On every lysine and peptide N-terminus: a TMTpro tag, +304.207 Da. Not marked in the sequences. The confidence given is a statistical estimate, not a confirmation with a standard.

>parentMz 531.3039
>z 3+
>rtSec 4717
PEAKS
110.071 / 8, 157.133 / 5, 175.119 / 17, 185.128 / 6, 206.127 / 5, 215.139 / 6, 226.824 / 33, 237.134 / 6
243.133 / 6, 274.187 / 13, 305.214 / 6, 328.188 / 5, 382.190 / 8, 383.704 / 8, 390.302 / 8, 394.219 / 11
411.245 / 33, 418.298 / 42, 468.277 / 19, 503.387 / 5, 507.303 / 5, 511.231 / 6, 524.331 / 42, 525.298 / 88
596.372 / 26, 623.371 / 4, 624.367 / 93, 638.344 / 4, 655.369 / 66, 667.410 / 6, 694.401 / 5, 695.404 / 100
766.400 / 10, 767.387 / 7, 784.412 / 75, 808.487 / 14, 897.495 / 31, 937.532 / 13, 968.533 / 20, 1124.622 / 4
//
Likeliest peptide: YGVALEMLHVR (confident, 99%)
Molecular formula: C66[13C]7H119N17[15N]2O18S | Theoretical neutral mass: 1590.8877 Da | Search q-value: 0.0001 | Protein: Ppx/GppA phosphatase N-terminal domain-containing protein (Bd0061, Q6MRL6) | Residues: 294-304 | Precursor neutral mass: 1590.890 Da | Stretches of unproven order: none
Ion assignments:
ion	m/z
y1	175.119
y2	274.187
y3	411.245
y3++	206.127
y4	524.331
y5	655.369
y5++	328.188
y6	784.412
y7	897.495
y8	968.533
y10	1124.622
b1	468.277
b2	525.298
b3	624.367
b4	695.404
b5	808.487
b6	937.532
y3-NH3	394.219
y4-NH3	507.303
y5-NH3	638.344
y6-H2O	766.400
y6-NH3	767.387
y6-H2O++	383.704
a3	596.372
a4	667.410
internal-AL-CO	157.133
internal-AL	185.128
internal-LE-CO	215.139
internal-HV	237.134
internal-LE	243.133
internal-MLH	382.190
internal-EMLH	511.231
imm. H	110.071
intact tag	305.214

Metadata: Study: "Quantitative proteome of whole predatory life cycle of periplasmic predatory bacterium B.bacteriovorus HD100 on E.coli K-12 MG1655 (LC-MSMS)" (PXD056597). Sample origin: Bdellovibrio bacteriovorus HD100. Recorded for this sample: strain: HD100 and K-12 MG1655; material: cell pellet; genotype: wild type; medium: Ca/HEPES buffer. The proteins were cleaved with trypsin. The experiment used Orbitrap Fusion Lumos as its mass spectrometer.